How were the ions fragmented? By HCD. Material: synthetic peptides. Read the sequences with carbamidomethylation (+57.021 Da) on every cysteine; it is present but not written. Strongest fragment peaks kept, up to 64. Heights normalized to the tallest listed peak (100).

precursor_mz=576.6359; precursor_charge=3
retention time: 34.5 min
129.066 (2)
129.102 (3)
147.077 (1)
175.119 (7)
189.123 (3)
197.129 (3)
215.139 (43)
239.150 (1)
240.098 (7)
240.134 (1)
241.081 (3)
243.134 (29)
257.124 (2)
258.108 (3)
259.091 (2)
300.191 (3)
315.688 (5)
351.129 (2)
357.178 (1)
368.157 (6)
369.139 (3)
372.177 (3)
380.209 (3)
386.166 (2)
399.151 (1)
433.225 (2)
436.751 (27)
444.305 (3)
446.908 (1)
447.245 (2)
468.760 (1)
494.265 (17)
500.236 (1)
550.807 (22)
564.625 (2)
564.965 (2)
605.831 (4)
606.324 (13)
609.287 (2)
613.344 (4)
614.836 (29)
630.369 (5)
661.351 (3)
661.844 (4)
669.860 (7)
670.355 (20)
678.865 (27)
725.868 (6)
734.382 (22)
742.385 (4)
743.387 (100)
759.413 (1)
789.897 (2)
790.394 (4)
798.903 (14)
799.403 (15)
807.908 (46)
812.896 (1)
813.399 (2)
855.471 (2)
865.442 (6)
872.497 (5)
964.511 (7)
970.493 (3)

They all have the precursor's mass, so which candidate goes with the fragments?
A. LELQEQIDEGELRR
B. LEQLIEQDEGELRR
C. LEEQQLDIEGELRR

Best fit: C

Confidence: 99%
Marked peaks:
ion	m/z
y1	175.12
a2	215.14
internal EQ-H2O	240.10
internal EE-H2O	241.08
b2	243.13
internal QQ	257.12
internal EQ	258.11
internal EE	259.09
y5++	315.69
internal QLD	357.18
internal EQQ-H2O	368.16
b3	372.18
y6++	380.21
internal EQQ	386.17
y7++	436.75
y3	444.31
y8++	494.27
b4	500.24
y9++	550.81
y10-H2O++	605.83
y10-NH3++	606.32
y5-NH3	613.34
y10++	614.84
y5	630.37
y11-H2O++	669.86
y11-NH3++	670.36
y11++	678.87
y12-H2O++	734.38
y6-NH3	742.39
y12++	743.39
y6	759.41
y13-H2O++	798.90
y13-H2O++ isotope	799.40
y13++	807.91
y7-NH3	855.47
y7	872.50
y8-NH3	970.49